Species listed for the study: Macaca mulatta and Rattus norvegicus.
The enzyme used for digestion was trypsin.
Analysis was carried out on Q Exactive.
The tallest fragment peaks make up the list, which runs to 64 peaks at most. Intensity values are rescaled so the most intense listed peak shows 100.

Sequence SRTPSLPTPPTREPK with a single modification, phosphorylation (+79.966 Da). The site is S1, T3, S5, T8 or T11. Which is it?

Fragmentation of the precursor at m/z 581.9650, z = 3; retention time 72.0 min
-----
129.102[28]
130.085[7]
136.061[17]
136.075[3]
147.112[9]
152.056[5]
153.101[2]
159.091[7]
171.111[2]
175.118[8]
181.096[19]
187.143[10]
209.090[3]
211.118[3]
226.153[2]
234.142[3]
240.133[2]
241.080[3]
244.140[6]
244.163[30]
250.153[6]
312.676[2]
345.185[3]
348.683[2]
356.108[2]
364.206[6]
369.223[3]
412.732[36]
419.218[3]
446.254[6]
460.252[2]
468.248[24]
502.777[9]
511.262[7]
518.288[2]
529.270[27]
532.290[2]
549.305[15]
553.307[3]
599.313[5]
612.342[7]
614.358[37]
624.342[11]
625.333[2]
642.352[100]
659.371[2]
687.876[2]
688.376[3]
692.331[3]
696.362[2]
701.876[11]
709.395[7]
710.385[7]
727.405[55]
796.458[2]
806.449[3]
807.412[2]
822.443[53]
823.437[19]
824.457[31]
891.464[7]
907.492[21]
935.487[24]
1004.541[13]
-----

The ion evidence from b5 at 529.270 and b6 at 642.352 matches a modified T8 and not a modification on S5. Checked against y7 2+ at 412.732, y6 at 727.405 and y7 at 824.457: T8 fits, no fit for T11. With the modification on T8 there is a fit to b3 at 345.185, b5 at 529.270 and b6 at 642.352; with it on T3 there is not. Localized to T8: SRTPSLPT[+79.9663]PPTREPK.

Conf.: 99%
Identified fragments: {"y1-H2O": 129.102, "y1-NH3": 130.085, "y1": 147.112, "y2-H2O": 226.153, "b2": 244.140, "y2": 244.163, "b6-H2O 2+": 312.676, "b3": 345.185, "y6 2+": 364.206, "y7 2+": 412.732, "b9-H3PO4 2+": 460.252, "y9-H3PO4 2+": 502.777, "b5-H2O": 511.262, "b5": 529.270, "prec-H3PO4 3+": 549.305, "y5-H2O": 612.342, "a6": 614.358, "b6-H2O": 624.342, "b6": 642.352, "b13-H3PO4 2+": 701.876, "y6-H2O": 709.395, "y6-NH3": 710.385, "y6": 727.405, "y7-H2O": 806.449, "b8-H3PO4": 822.443, "y7": 824.457, "y8-H3PO4": 907.492, "y9-H3PO4": 1004.541}